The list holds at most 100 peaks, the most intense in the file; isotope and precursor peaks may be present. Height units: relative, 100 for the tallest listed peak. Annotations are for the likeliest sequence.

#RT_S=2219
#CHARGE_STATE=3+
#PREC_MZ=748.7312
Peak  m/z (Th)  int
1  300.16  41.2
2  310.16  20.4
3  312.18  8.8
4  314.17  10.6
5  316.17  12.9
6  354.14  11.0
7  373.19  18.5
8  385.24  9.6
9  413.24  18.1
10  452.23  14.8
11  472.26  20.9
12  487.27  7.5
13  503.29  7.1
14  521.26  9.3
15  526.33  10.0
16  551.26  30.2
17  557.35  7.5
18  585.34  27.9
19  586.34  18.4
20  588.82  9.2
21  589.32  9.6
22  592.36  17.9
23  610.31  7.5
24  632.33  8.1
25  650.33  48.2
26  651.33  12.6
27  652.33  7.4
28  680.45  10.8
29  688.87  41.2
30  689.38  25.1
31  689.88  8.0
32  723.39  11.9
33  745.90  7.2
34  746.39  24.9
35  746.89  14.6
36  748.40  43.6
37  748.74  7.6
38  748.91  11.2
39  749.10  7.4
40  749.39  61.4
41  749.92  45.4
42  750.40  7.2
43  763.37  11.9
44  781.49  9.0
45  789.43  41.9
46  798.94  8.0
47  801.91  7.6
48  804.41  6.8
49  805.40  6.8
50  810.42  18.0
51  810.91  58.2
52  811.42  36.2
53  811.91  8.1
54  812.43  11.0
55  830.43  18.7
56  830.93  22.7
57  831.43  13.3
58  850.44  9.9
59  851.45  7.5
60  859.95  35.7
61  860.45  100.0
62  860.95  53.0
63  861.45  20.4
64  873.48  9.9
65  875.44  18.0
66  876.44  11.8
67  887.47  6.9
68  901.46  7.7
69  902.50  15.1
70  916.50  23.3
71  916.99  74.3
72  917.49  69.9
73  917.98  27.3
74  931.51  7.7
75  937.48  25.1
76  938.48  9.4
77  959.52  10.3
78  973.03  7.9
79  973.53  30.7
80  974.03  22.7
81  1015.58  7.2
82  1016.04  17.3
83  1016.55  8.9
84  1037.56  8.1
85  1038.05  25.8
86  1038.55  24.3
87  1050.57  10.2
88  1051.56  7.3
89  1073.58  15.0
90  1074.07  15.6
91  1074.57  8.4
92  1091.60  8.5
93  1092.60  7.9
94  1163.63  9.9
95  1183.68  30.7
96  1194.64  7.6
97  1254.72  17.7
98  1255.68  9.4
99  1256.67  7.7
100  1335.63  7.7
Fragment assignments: 551.26 -> y5+, 650.33 -> y6+ +V, 850.44 -> y8+ +TV, 937.48 -> y9+ +S, 1050.57 -> y10+ +L, 830.43 -> y14++, 373.19 -> b3+ +LMQ, 472.26 -> b4+ +V, 585.34 -> b5+ +L, 1194.64 -> b9+, 487.27 -> y5-CH4SO+, 632.33 -> y6-H2O+, 873.48 -> y9-CH4SO+, 588.82 -> b9-H2O++, 688.87 -> b11-H2O++, 789.43 -> b13-NH3++, 557.35 -> a5+, 610.31 -> internal PK[+226.0776]SA, 810.42 -> internal PK[+226.0776]SALS, 589.32 -> b9-H2O++ isotope, 651.33 -> y6+ isotope, 652.33 -> y6+ 2nd isotope, 689.38 -> b11-H2O++ isotope, 689.88 -> b11-H2O++ 2nd isotope, 830.93 -> y14++ isotope, 831.43 -> y14++ 2nd isotope, 851.45 -> y8+ isotope, 938.48 -> y9+ isotope, 1051.56 -> y10+ isotope
Top hit: LMQVLPK[+226.0776]SALSTVVGM[+15.9949]ATR
Estimated confidence: 90%
Mods: biotinylation on K7 and oxidation on M16; Molecular formula: C97H170N26O28S3; Precursor error: -5.4 ppm; Bonds covered: 8 of 18; Protein: Phosphatidylserine decarboxylase proenzyme (psd, Q1D614); Location: 9-27; Protein's organism: Myxococcus xanthus; Measured neutral mass: 2243.172 Da; Order not shown by the fragments: L1-Q3, P6-A9, T12-V13, G15-R19

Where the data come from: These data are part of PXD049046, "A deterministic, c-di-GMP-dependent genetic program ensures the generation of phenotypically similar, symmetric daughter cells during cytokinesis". Derived from Myxococcus xanthus. Experimental condition: material: cells; treatment: biotin 100 µM and cephalexin 35 µg/ml; time: 4 h; medium: 1% CTT liquid medium; extract: streptavidin enrichment of biotinylated proteins, on-bead tryptic digest. Digest: trypsin. Tandem mass spectra were obtained on Orbitrap Exploris 480 by means of HCD fragmentation.